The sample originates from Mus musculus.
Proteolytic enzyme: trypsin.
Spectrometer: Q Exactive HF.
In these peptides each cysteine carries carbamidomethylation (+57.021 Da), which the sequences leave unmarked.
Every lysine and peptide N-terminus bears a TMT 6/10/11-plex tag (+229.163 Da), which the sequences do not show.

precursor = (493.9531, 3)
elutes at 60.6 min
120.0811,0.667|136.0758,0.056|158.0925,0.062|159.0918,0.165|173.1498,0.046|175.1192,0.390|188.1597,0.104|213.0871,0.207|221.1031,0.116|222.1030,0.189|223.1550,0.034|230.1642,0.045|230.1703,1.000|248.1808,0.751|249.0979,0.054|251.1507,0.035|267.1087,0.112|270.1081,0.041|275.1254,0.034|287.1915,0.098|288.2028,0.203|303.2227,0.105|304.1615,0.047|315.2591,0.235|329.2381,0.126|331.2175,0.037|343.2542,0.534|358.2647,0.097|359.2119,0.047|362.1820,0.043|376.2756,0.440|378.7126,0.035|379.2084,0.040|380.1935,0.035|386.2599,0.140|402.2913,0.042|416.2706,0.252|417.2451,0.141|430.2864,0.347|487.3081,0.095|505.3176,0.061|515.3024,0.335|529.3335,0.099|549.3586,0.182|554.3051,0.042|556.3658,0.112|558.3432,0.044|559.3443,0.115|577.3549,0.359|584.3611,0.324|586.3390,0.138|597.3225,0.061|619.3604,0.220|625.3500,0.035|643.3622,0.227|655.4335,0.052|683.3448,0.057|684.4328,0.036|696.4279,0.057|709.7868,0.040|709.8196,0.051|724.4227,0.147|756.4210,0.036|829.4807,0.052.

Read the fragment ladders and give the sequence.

The precursor ion (m/z 493.9531, charge 3+) has a neutral mass of 1478.837 Da.

With water plus a proton (19.018) as the starting point, the y ladder from the C-terminus reads:
y1 376.2756: +357.2578 = K(+229.16)
y2 505.3176: +129.0420 = E
y3 619.3604: +114.0428 = N
y4 756.4210: +137.0606 = H
Gap from the last y ion to MH+: 723.42 = a stretch that the mass alone does not identify

The b series goes from the N-terminus, and its starting value is a proton (1.007):
b1 343.2542: +342.2469 = L/I with the terminal +229.16
b2 430.2864: +87.0322 = S
b3 577.3549: +147.0685 = F
b4 724.4227: +147.0678 = F

The peptide comes out as ISFFHNEK, calculated mass 1478.829 Da. These steps cannot tell L from I.

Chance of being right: 0.90
Labelled peaks: y1 +K at 376.2756, y2 +E at 505.3176, y3 +N at 619.3604, y4 +H at 756.4210, y4++ at 378.7126, b1 +I at 343.2542, b2 +S at 430.2864, b3 +F at 577.3549, b4 +F at 724.4227, y1-H2O at 358.2647, y2-H2O at 487.3081, b3-H2O at 559.3443, a1 at 315.2591, a2 at 402.2913, a3 at 549.3586, a4 at 696.4279, Imm-F at 120.0811, cleaved tag at 230.1703